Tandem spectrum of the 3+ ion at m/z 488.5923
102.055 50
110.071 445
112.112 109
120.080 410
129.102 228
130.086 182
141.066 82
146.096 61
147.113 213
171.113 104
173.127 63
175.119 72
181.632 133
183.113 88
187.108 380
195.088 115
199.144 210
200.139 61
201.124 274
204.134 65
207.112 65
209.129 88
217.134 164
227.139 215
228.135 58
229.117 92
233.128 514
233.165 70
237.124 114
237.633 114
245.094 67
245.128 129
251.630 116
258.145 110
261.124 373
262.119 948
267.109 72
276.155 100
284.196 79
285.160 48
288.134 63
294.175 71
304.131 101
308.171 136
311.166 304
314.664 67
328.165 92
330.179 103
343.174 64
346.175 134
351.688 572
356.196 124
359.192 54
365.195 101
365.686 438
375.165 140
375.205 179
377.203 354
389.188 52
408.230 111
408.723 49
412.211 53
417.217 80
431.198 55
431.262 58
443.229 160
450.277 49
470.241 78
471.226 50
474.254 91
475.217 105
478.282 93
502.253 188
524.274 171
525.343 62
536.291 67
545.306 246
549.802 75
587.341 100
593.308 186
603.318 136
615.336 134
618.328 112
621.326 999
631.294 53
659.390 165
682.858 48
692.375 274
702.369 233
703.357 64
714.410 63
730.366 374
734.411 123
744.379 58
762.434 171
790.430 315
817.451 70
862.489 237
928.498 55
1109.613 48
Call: VEHGLGHLPFTEK, 0.99
Modifications: none | Chemical formula: C67H102N18O19 | Mass error: -1.2 ppm | Share of listed intensity explained: 41% | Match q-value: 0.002 | Measured neutral mass: 1462.755 Da | Cleavage: one end was not made by the enzyme | Order not shown by the fragments: G4-L5
Fragment annotation:
102.055 → imm E
110.071 → imm H
120.080 → imm F
129.102 → y1-H2O
130.086 → y1-NH3
147.113 → y1
201.124 → a2
228.135 → int GLG
229.117 → b2
258.145 → y2-H2O
276.155 → y2
308.171 → int HGL
311.166 → y5++
328.165 → int PFT-H2O
346.175 → int PFT
359.192 → y3-H2O
365.195 → int HGLG
365.686 → b7++
377.203 → y3
475.217 → int PFTE
524.274 → y4
536.291 → b5
549.802 → y10++
593.308 → b6
603.318 → y5-H2O
618.328 → y11++
621.326 → y5
682.858 → y12++
702.369 → a7
730.366 → b7
734.411 → y6
928.498 → y8

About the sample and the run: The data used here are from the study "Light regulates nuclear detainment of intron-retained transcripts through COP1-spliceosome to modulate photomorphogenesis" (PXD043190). Material from Arabidopsis thaliana was analysed. Experimental condition: genotype: DCS3 overexpression (HA tag); treatment: immunoprecipitation bait DCS3 (HA tag). Cleaved with trypsin. Data were collected with HCD fragmentation on Orbitrap Fusion.